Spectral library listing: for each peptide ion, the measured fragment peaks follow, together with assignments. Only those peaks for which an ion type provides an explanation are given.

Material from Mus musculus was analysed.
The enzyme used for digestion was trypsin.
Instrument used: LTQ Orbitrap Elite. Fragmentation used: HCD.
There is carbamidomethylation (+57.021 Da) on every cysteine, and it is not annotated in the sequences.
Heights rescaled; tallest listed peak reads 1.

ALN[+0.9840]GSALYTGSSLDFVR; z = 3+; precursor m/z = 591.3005
120.08, 0.153 [imm F] / 136.08, 0.924 [imm Y] / 157.13, 1.000 [a2+] / 159.08, 0.147 [SA internal] / 173.13, 0.183 [SL-CO internal] / 175.12, 0.484 [y1+] / 185.13, 0.409 [b2+] / 198.09, 0.138 [GSA-H2O internal] /
201.12, 0.603 [SL internal] / 216.10, 0.157 [GSA internal] / 229.12, 0.136 [LN[+0.9840] internal] / 242.08, 0.215 [N[+0.9840]GS-H2O internal] / 260.09, 0.155 [N[+0.9840]GS internal] / 325.19, 0.151 [y5++] / 331.12, 0.245 [N[+0.9840]GSA internal] / 404.23, 0.099 [y3-NH3+] /
416.21, 0.132 [a5+] / 421.26, 0.627 [y3+] / 426.20, 0.112 [b5-H2O+] / 444.21, 0.118 [b5+] / 515.25, 0.221 [b6+] / 536.28, 0.756 [y4+] / 649.37, 0.357 [y5+] / 736.40, 0.422 [y6+] /
823.43, 0.430 [y7+] / 862.44, 0.103 [y8-H2O+] / 880.45, 0.838 [y8+] / 963.50, 0.154 [y9-H2O+] / 981.50, 0.609 [y9+] / 1126.55, 0.280 [y10-H2O+] / 1144.56, 0.290 [y10+]
Confidence in the match: probable

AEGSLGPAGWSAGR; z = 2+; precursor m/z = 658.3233
127.09, 0.055 [GP-CO internal] / 129.07, 0.057 [AG internal] / 143.12, 0.160 [LG-CO internal] / 155.08, 0.167 [GP internal] / 169.10, 0.056 [PA internal] / 171.11, 0.101 [LG internal] / 173.09, 0.289 [a2+] / 173.13, 0.050 [SL-CO internal] /
175.12, 0.203 [y1+] / 201.09, 0.335 [b2+] / 201.12, 0.060 [SL internal] / 226.12, 0.078 [GPA internal] / 258.11, 0.170 [b3+] / 303.18, 0.062 [y3+] / 327.13, 0.165 [b4-H2O+] / 345.14, 0.100 [b4+] /
390.21, 0.165 [y4+] / 401.20, 0.061 [y8++] / 576.29, 0.091 [y5+] / 633.31, 0.290 [y6+] / 704.34, 0.101 [y7+] / 801.40, 0.695 [y8+] / 841.39, 0.068 [y9-NH3+] / 858.42, 1.000 [y9+] /
971.50, 0.177 [y10+] / 1058.53, 0.051 [y11+] / 1115.56, 0.183 [y12+]
Confidence in the match: confident

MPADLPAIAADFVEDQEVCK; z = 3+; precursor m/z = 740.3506
115.09, 0.117 [AA-CO internal] / 120.08, 1.000 [imm F] / 129.10, 0.094 [y1-H2O+] / 143.08, 0.102 [AA internal] / 147.11, 0.122 [y1+] / 169.10, 0.114 [PA internal] / 201.12, 0.164 [DL-CO internal] / 229.12, 0.114 [DL internal] /
244.09, 0.086 [DQ internal] / 258.11, 0.325 [QE internal] / 268.13, 0.105 [y4++] / 282.18, 0.111 [LPA internal] / 284.12, 0.225 [PAD internal] / 289.13, 0.086 [y2-H2O+] / 290.11, 0.080 [y2-NH3+] / 307.14, 0.797 [y2+] /
355.13, 0.128 [EDQ-H2O internal] / 373.14, 0.166 [EDQ internal] / 397.21, 0.243 [PADL internal] / 406.21, 0.294 [y3+] / 415.17, 0.129 [b4+] / 500.25, 0.108 [a5+] / 502.18, 0.117 [EDQE internal] / 517.25, 0.083 [y4-H2O+] /
528.25, 0.320 [b5+] / 535.26, 0.183 [y4+] / 539.28, 0.236 [PAIAAD internal] / 565.30, 0.075 [PADLPA internal] / 646.29, 0.165 [y5-NH3+] / 663.32, 0.193 [y5+] / 696.34, 0.702 [b7+] / 778.34, 0.420 [y6+] /
809.42, 0.576 [b8+] / 880.47, 0.173 [b9+] / 889.37, 0.165 [y7-H2O+] / 907.38, 0.692 [y7+] / 951.51, 0.074 [b10+] / 1006.45, 0.382 [y8+] / 1066.52, 0.462 [b11+] / 1153.51, 0.149 [y9+] /
1213.59, 0.086 [b12+] / 1268.55, 0.091 [y10+]
Confidence in the match: confident

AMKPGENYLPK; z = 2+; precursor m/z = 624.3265
129.10, 1.000 [y1-H2O+] / 130.09, 0.048 [y1-NH3+] / 136.08, 0.051 [imm Y] / 147.11, 0.111 [y1+] / 175.09, 0.083 [a2+] / 226.16, 0.078 [y2-H2O+] / 244.17, 0.303 [y2+] / 284.12, 0.084 [PGE internal] /
357.25, 0.028 [y3+] / 391.20, 0.036 [NYL internal] / 398.17, 0.076 [PGEN internal] / 459.24, 0.039 [y8++] / 542.76, 0.090 [b10-NH3++] / 561.23, 0.157 [PGENY internal] / 674.32, 0.154 [PGENYL internal] / 728.34, 0.040 [b7+] /
802.41, 0.063 [y7-H2O+] / 820.41, 0.044 [y7+] / 917.47, 0.417 [y8+] / 1045.57, 0.035 [y9+]
Confidence in the match: confident

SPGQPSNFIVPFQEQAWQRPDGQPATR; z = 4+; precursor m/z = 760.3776
120.08, 0.317 [imm F] / 175.12, 0.112 [y1+] / 217.13, 0.225 [PF-CO internal] / 245.13, 0.176 [PF internal] / 259.14, 0.079 [y2-NH3+] / 283.14, 0.105 [PGQ internal] / 370.17, 0.110 [b4+] / 373.19, 0.141 [PFQ internal] /
446.21, 0.118 [PSNF internal] / 629.34, 0.384 [y6+] / 650.30, 0.128 [b7-H2O+] / 668.30, 0.198 [b7+] / 691.85, 0.094 [y12++] / 692.35, 0.122 [y12++ isotope] / 755.88, 0.111 [y13++] / 815.37, 0.426 [b8+] /
820.40, 0.217 [y14++] / 841.43, 0.138 [y8+] / 884.43, 0.326 [y15++] / 928.45, 0.295 [b9+] / 957.96, 0.238 [y16++] / 997.97, 0.112 [y17-NH3++] / 1006.49, 1.000 [y17++] / 1027.51, 0.161 [b10+]
Confidence in the match: probable